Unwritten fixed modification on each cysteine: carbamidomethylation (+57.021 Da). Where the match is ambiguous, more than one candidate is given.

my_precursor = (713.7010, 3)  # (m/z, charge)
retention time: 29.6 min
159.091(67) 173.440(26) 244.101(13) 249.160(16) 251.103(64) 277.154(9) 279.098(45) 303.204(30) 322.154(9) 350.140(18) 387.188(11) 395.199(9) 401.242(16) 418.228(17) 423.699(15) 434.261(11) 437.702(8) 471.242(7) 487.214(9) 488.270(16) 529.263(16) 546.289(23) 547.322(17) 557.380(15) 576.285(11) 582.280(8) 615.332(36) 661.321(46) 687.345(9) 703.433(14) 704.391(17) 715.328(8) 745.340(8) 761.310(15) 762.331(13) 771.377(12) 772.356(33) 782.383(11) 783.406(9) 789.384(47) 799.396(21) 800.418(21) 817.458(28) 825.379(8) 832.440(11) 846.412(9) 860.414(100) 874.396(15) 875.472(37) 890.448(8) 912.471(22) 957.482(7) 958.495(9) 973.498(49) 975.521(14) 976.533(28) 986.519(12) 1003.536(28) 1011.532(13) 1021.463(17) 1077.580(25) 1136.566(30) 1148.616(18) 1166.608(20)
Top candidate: IKYQGNIWYLAQDENGVK (90%)
PTMs: none; Chemical formula: C98H147N25O29; Calculated mass: 2138.0797 Da; Precursor error: +0.7 ppm; Intensity explained: 44%; Cleavages seen: 8 of 17; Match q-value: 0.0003; Order taken from the database: I1-I7, E14-N15, G16-K18
Peak annotations:
159.09,W immonium
249.16,internal YL-CO
277.15,internal YL
303.20,y3
322.15,y6-H2O²⁺
529.26,y5-NH3
546.29,y5
661.32,y6
687.35,b6-NH3
771.38,y7-H2O
772.36,y7-NH3
789.38,y7
817.46,b7
860.41,y8
973.50,y9
986.52,b8-NH3
1003.54,b8
1136.57,y10
1166.61,b9

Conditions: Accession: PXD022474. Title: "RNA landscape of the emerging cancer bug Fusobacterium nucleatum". Species of origin: Fusobacterium nucleatum subsp. nucleatum ATCC 23726. Experimental condition: strain: ATCC 23726. Proteolysis was carried out with trypsin. Acquisition details: instrument Orbitrap Fusion, fragmentation HCD.